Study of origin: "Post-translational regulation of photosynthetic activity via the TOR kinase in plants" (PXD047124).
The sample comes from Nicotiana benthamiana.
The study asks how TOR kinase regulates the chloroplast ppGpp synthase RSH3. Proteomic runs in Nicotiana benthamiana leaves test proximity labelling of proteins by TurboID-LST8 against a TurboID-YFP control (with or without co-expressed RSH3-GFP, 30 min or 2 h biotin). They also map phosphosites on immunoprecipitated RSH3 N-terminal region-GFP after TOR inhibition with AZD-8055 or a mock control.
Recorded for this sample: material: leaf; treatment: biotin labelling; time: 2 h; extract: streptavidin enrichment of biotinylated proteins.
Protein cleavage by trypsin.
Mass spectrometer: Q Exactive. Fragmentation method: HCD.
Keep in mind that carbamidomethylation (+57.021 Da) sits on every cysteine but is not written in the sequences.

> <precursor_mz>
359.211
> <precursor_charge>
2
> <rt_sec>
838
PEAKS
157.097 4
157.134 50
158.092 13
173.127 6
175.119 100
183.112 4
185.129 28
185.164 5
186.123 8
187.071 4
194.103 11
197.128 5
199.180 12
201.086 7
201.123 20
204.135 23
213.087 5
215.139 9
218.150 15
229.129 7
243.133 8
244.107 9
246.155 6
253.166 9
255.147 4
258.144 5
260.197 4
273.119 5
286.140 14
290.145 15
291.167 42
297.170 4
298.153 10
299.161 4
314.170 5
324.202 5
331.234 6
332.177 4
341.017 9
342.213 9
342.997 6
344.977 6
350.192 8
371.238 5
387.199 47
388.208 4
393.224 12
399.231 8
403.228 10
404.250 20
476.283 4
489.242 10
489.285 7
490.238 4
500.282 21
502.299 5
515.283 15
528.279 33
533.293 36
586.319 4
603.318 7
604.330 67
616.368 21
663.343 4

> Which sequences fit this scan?
- LAELSGK - confident, 98%

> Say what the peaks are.
604.330 -> y6, 157.134 -> a2, 291.167 -> y3, 533.293 -> y5, 185.129 -> b2, 204.135 -> y2, 404.250 -> y4, 515.283 -> y5-H2O, 186.123 -> y2-H2O, 314.170 -> b3, 258.144 -> y5-H2O++, 586.319 -> y6-H2O

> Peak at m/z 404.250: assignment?
m/z 404.250 is assigned as y4, that is, the last 4 residues (LSGK), charge 1+.

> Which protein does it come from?
Phosphoglycerate kinase, cytosolic (Q42962, Nicotiana tabacum), residues 343 to 349 (not unique: other genes encoding it, 5).

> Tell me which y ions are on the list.
y2, y3, y4, y5 and y6.